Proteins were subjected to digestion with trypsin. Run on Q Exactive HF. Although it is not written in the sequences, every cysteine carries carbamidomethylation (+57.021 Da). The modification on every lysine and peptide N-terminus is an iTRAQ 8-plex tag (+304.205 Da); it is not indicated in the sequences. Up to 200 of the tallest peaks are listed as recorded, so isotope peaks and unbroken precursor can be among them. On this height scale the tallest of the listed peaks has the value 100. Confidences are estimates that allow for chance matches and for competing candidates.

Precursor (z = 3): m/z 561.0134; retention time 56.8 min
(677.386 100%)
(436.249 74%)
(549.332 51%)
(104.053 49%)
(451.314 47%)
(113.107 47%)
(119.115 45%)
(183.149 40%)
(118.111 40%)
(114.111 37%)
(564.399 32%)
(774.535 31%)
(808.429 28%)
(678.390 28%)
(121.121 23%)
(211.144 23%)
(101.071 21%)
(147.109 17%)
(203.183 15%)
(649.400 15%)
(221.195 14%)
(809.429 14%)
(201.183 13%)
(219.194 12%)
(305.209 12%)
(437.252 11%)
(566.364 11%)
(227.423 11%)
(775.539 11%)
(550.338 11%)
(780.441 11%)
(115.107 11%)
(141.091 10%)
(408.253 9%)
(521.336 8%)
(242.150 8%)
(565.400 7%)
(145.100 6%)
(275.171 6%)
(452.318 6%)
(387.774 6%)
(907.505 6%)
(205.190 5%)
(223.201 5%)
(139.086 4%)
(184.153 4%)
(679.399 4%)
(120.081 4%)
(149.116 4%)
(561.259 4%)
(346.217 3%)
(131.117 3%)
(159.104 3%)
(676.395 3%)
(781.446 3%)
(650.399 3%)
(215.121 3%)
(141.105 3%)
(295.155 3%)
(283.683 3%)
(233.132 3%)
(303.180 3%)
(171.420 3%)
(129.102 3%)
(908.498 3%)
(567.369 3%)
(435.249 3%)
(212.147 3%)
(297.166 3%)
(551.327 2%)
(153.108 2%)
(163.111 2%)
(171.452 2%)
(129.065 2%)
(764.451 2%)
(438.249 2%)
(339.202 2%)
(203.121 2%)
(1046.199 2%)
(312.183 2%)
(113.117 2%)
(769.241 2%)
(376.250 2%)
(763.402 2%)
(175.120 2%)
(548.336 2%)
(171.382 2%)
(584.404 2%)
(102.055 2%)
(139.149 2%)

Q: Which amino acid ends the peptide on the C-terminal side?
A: K, lysine.

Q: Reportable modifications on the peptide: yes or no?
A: No modification to report.

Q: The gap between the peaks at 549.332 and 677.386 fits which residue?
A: A gap of 128.054 fits glutamine (Q), residue mass 128.059.

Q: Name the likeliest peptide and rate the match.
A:
- MLQMVPLLK (confident)

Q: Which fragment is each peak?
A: 101.071 Imm-Q, 104.053 Imm-M, 113.107 reporter, 113.117 reporter, 114.111 reporter, 115.107 reporter, 118.111 reporter, 119.115 reporter, 121.121 reporter, 183.149 internal PL-CO, 184.153 internal PL-CO iso1, 211.144 internal PL, 212.147 internal PL iso1, 242.150 internal LQ, 305.209 intact tag, 387.774 y4++, 408.253 a1, 436.249 b1, 437.252 b1 iso1, 451.314 y1, 452.318 y1 iso1, 521.336 a2, 549.332 b2, 550.338 b2 iso1, 564.399 y2, 565.400 y2 iso1, 649.400 a3, 650.399 a3 iso1, 677.386 b3, 678.390 b3 iso1, 679.399 b3 iso2, 774.535 y4, 775.539 y4 iso1, 808.429 b4, 809.429 b4 iso1, 907.505 b5

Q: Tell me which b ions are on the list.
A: b1, b2, b3, b4 and b5.

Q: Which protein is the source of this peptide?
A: Cholesterol side-chain cleavage enzyme, mitochondrial (CYP11A1, P79153), residues 369 to 377.

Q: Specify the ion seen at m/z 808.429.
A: At m/z 808.429 the ion is b4, which denotes the first 4 residues (MLQM), charge 1+.

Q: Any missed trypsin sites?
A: None present.